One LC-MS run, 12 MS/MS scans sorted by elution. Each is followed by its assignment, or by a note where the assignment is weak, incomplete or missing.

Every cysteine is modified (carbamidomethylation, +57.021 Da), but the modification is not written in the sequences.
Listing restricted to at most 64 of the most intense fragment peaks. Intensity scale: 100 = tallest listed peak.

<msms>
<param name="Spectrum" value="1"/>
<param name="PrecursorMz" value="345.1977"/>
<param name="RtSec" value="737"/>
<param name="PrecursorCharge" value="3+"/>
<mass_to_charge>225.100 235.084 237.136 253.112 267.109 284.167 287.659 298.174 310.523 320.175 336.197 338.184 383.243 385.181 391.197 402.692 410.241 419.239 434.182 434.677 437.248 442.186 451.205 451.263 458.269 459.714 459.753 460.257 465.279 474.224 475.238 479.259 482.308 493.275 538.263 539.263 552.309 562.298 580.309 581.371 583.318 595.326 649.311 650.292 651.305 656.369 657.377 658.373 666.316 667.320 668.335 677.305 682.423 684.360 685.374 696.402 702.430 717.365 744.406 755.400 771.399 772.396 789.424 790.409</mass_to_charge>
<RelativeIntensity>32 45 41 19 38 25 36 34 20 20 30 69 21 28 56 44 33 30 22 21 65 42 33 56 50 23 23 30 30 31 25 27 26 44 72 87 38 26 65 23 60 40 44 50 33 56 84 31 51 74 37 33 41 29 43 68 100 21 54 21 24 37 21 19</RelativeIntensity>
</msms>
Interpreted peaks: 583.318: y5; 696.402: y6; 225.100: b2; 338.184: b3; 451.263: b4; 580.309: b5; 717.365: b6; 437.248: y4-NH3; 320.175: b3-H2O; 562.298: b5-H2O; 552.309: a5
Assignment: SHLLEHVAK, probability 95%
Modifications: none; Theoretical neutral mass: 1032.5716 Da; Order taken from the database: S1-H2, V7-K9

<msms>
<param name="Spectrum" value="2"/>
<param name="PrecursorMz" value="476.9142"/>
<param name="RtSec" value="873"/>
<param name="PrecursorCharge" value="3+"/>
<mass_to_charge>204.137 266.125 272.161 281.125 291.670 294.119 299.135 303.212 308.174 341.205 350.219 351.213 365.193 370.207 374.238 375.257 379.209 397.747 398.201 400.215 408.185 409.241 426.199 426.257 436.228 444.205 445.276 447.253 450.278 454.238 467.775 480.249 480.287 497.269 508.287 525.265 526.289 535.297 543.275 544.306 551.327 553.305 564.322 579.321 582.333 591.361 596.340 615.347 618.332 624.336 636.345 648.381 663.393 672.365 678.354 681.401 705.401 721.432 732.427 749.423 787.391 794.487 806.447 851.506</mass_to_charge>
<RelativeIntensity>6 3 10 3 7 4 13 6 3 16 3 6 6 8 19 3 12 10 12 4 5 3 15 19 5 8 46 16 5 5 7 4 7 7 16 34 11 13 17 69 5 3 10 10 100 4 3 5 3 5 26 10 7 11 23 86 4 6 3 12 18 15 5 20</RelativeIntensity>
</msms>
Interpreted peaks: 447.253: y4; 544.306: y5; 615.347: y6; 308.174: y6++; 672.365: y7; 787.391: y8; 444.205: b4; 543.275: b5; 526.289: y5-H2O; 426.199: b4-H2O; 525.265: b5-H2O; 624.336: b6-H2O; 281.125: internal-PSN-H2O; 299.135: internal-PSN; 398.201: internal-PSNV
Assignment: EAKDVVDGAPSNVK, probability 99%
Modifications: none; Theoretical neutral mass: 1427.7256 Da; Order taken from the database: E1-D4, S11-K14
Likely co-fragmented peptide: TGIVHAGIGK [z=2] - 272.161: b3; 374.238: y4; 445.276: y5; 508.287: b5; 579.321: b6; 582.333: y6; 636.345: b7; 681.401: y7; 749.423: b8; 794.487: y8; 806.447: b9; 851.506: y9

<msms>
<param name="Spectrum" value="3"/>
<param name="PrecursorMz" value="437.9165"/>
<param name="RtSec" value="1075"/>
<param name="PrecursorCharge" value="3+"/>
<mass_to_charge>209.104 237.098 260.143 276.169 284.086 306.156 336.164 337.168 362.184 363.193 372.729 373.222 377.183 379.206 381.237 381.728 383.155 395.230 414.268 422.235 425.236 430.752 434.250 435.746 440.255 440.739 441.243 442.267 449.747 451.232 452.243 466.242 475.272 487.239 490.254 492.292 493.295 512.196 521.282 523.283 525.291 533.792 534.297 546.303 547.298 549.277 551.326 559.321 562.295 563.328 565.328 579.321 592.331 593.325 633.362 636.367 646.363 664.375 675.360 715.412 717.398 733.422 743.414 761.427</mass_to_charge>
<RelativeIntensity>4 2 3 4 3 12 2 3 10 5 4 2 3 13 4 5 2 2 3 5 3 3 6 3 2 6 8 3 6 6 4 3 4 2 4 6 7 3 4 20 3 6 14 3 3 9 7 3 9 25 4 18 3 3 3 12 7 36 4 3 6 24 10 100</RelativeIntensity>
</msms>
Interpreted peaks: 395.230: y3; 452.243: y4; 523.283: y5; 636.367: y6; 733.422: y7; 435.746: y8++; 492.292: y9++; 592.331: y11++; 442.267: b4; 579.321: b5; 430.752: b8++; 276.169: y2-H2O; 715.412: y7-H2O; 425.236: b4-NH3; 562.295: b5-NH3; 422.235: b8-NH3++; 414.268: a4; 551.326: a5; 377.183: internal-AGTF; 451.232: internal-AEIH
Assignment: KAEIHPIAGTFK, probability 99%
Modifications: none; Theoretical neutral mass: 1310.7347 Da; Order taken from the database: A2-E3, T10-K12

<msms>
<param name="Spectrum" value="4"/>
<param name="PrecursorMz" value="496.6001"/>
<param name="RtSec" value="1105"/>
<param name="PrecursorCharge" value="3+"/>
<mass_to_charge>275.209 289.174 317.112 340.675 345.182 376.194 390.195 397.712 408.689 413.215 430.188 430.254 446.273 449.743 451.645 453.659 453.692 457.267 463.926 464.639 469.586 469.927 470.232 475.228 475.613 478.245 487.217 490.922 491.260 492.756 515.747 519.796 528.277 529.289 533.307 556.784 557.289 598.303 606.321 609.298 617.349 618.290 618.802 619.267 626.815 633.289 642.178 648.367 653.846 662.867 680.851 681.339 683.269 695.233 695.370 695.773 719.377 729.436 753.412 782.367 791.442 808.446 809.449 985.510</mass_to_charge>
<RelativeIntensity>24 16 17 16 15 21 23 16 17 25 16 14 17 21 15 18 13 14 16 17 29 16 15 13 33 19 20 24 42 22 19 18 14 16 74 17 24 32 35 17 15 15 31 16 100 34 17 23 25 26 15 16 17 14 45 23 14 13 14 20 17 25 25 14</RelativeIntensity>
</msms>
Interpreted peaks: 275.209: y2; 695.370: y5; 808.446: y6; 478.245: y7++; 533.307: b5; 340.675: b6++; 791.442: y6-NH3; 598.303: b10-H2O++; 490.922: parent-NH3+++; 491.260: parent-NH3+++ isotope; 809.449: y6 isotope
Assignment: KAGLYM(ox)IEQYKK, probability 90%
Modifications: oxidation on M6; Theoretical neutral mass: 1486.7854 Da; Order taken from the database: K1-Y5, E8-Y10

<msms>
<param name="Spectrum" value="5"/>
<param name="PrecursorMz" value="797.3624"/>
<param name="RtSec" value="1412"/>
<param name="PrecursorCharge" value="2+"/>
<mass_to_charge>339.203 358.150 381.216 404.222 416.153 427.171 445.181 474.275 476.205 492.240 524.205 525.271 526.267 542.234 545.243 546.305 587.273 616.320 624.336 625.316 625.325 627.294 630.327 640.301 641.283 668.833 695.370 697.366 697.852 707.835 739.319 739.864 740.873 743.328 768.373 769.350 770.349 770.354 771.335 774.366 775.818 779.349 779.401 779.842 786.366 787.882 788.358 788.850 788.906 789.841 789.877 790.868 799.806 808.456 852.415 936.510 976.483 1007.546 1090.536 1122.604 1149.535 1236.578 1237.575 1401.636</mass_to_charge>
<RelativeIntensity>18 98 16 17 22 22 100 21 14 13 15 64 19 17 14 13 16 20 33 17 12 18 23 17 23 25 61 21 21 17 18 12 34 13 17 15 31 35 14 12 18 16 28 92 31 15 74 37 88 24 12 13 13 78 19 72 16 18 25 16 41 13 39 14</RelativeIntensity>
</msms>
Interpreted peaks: 381.216: y3; 739.319: y6; 852.415: y7; 1149.535: y10; 1236.578: y11; 358.150: b3; 445.181: b4; 542.234: b5; 492.240: y4-H2O; 427.171: b4-H2O; 788.358: parent-H2O++; 788.850: parent-NH3++
Assignment: GHYSPAEINDEFSK, probability 90%
Modifications: none; Theoretical neutral mass: 1592.7107 Da; Order taken from the database: G1-Y3, A6-E7, N9-E11, F12-K14

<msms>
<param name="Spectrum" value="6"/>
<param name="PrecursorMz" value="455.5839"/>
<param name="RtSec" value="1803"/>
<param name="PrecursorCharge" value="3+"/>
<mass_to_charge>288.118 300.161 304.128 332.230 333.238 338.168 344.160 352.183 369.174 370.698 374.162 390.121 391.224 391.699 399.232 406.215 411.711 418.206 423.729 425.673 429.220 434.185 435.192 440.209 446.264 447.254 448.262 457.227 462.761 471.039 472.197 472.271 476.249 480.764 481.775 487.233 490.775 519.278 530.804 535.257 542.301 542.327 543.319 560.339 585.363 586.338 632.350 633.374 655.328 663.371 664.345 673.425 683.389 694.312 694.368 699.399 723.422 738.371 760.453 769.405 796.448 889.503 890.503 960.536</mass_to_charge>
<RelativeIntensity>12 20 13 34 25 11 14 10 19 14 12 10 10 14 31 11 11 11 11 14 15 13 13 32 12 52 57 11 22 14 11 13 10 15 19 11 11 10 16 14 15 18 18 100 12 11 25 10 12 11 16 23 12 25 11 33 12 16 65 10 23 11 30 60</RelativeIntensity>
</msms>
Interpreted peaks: 332.230: y3; 447.254: y4; 560.339: y5; 673.425: y6; 760.453: y7; 889.503: y8; 960.536: y9; 480.764: y9++; 632.350: y12++; 476.249: b5; 542.327: y5-H2O; 543.319: y5-NH3; 288.118: internal-AES
Assignment: TGFVAESLLDGKK, probability 85% / TGFVAESLIDGKK, probability 15%
Modifications: none; Theoretical neutral mass: 1363.7347 Da; Order taken from the database: G2-V4, G11-K13

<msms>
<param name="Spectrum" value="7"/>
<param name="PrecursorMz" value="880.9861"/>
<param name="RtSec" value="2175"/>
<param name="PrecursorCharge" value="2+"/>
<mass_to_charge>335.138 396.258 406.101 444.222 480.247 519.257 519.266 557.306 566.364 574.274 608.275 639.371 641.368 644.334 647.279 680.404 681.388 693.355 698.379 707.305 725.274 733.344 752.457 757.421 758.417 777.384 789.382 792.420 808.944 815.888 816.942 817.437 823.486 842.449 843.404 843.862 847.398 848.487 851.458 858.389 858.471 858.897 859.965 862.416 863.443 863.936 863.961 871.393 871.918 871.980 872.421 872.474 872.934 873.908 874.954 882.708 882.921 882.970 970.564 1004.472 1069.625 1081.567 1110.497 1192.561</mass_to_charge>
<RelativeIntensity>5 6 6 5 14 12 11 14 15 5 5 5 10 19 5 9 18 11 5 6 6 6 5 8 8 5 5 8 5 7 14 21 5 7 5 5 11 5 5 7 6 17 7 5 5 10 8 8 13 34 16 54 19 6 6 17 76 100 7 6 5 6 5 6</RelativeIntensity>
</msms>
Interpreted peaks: 480.247: y4; 693.355: y6; 792.420: y7; 1081.567: y10; 816.942: y16++; 396.258: b4; 566.364: b6; 680.404: b7; 641.368: b13++; 871.980: parent-H2O++; 872.474: parent-NH3++; 817.437: y16++ isotope
Assignment: KPVAGLNAAFVNVGFEK, probability 90%
Modifications: none; Theoretical neutral mass: 1759.9621 Da; Order taken from the database: P2-A4, G5-L6, A8-F10, N12-V13, G14-K17
Likely co-fragmented peptide: M(ox)TTLNELNAISPIDGR [z=2] - 557.306: y5; 644.334: y6; 757.421: y7; 1004.472: b9

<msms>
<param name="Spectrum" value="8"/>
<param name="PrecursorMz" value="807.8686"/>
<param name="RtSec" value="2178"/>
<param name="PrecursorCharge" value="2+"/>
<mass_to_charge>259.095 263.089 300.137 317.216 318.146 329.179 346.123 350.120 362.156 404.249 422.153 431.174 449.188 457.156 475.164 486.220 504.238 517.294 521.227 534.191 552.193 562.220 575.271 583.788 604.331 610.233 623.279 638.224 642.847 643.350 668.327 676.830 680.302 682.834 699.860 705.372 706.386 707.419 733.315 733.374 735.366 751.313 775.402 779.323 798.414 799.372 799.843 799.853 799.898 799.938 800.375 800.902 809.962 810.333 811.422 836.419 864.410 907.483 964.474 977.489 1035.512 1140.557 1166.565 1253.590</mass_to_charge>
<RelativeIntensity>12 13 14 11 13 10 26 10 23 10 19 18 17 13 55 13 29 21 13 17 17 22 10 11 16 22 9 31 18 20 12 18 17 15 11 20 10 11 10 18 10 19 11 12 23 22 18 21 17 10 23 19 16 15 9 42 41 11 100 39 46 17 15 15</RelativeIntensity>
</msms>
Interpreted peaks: 404.249: y4; 604.331: y6; 733.374: y7; 864.410: y8; 977.489: y9; 1140.557: y10; 346.123: b3; 475.164: b4; 638.224: b5; 751.313: b6; 457.156: b4-H2O; 610.233: a5; 329.179: internal-AIGS; 422.153: internal-EEY
Assignment: SEEEYIMEEAIGSK, probability 65% / SEEEYLMEEAIGSK, probability 20%

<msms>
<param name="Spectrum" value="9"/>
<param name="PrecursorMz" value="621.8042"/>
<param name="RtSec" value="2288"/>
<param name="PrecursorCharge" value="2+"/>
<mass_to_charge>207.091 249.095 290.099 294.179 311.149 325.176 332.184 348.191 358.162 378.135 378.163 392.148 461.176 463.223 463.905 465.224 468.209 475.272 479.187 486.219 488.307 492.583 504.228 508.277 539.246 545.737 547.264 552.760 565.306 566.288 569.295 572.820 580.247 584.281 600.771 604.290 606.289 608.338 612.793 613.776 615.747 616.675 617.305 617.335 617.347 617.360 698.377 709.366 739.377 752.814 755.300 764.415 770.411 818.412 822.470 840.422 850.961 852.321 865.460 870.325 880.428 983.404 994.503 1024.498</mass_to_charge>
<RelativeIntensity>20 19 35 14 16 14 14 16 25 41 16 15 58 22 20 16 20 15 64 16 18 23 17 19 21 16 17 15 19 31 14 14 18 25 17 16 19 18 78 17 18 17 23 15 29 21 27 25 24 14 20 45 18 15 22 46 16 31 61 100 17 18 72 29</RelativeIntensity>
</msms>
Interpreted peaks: 348.191: y3; 608.338: y5; 739.377: y6; 840.422: y7; 290.099: b3; 504.228: b5; 486.219: b5-H2O; 612.793: parent-H2O++
Assignment: SSDLTMLFSNK, probability 99%
Modifications: none; Theoretical neutral mass: 1241.5962 Da; Order taken from the database: S1-D3, L7-F8, S9-K11

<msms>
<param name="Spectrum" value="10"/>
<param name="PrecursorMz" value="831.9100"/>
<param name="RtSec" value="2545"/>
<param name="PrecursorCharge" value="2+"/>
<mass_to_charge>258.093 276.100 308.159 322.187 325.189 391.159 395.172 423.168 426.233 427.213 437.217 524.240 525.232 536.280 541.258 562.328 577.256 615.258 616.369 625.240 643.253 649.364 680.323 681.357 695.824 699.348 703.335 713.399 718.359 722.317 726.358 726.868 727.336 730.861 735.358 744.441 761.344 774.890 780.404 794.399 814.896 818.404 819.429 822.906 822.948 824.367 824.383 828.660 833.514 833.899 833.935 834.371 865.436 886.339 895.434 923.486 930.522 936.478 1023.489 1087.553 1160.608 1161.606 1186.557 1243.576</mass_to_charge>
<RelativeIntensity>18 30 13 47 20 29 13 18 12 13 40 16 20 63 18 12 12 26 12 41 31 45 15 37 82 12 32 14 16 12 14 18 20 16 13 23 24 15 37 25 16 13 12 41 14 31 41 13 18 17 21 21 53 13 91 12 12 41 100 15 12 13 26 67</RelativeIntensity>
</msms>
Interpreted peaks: 794.399: y6; 865.436: y7; 936.478: y8; 726.358: y12++; 774.890: y13++; 325.189: b3; 426.233: b4; 541.258: b5; 727.336: b6; 308.159: b3-NH3; 699.348: a6; 822.906: parent-H2O++
Assignment: NPITDWAAYEDVLR, probability 99%
Modifications: none; Theoretical neutral mass: 1661.8049 Da; Order taken from the database: Y9-R14

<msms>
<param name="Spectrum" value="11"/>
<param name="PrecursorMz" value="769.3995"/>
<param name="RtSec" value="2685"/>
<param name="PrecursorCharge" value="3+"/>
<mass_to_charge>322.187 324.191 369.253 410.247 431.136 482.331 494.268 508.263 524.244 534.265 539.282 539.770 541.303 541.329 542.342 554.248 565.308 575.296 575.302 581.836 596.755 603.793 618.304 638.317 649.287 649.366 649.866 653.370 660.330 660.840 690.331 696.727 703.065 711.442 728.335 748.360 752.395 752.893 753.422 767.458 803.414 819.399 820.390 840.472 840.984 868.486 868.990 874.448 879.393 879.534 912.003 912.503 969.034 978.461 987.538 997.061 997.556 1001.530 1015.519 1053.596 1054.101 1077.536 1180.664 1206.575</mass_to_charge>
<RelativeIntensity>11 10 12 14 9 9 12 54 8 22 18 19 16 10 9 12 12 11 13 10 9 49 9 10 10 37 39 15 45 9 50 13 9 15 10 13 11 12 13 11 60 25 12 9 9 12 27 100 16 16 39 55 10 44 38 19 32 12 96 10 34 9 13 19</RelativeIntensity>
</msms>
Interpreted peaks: 575.302: y5; 690.331: y6; 803.414: y7; 874.448: y8; 987.538: y9; 494.268: y9++; 879.393: b8; 978.461: b9; 1077.536: b10; 1206.575: b11; 603.793: b11++; 660.330: b12++; 752.395: b14++; 322.187: internal-LHA; 752.893: b14++ isotope
Assignment: DENQLHAAVVELIALDDAEIK, probability 90%
Modifications: none; Theoretical neutral mass: 2305.1802 Da; Order taken from the database: D1-A8, D17-K21

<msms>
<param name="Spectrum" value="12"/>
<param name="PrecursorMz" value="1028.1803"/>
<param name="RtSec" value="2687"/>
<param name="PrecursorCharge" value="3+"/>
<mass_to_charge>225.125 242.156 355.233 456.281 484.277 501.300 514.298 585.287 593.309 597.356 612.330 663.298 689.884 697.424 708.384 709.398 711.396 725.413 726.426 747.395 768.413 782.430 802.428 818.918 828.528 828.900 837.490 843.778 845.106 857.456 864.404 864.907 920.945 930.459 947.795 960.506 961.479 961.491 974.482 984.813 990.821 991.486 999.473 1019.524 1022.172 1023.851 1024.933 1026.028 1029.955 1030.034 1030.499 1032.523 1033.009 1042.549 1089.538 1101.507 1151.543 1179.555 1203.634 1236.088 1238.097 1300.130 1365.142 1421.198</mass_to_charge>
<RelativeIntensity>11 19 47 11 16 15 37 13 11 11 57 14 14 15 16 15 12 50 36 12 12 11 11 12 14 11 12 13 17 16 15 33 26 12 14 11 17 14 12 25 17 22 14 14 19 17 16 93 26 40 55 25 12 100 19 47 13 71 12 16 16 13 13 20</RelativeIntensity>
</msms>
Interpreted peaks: 828.528: y9; 1101.507: y20++; 1179.555: y22++; 1236.088: y23++; 1300.130: y24++; 1421.198: y26++; 947.795: y26+++; 355.233: b3; 484.277: b4; 612.330: b5; 725.413: b6; 782.430: b7; 225.125: b2-NH3; 708.384: b6-NH3; 456.281: a4; 697.424: a6; 1022.172: parent-H2O+++
Assignment: LQLEQLGVCEFMEQSEFADGIAALAGKK, probability 90%
Modifications: only the fixed ones; Theoretical neutral mass: 3081.5151 Da; Order taken from the database: L1-Q2, C9-D19, G20-K28

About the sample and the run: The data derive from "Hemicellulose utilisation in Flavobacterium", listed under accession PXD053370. The biological material was derived from Flavobacterium sp. F52. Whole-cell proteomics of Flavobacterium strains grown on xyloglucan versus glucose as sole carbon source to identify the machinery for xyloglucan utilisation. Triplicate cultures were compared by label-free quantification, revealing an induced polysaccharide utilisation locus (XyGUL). Proteins were proteolysed with trypsin. The instrument was Orbitrap Fusion.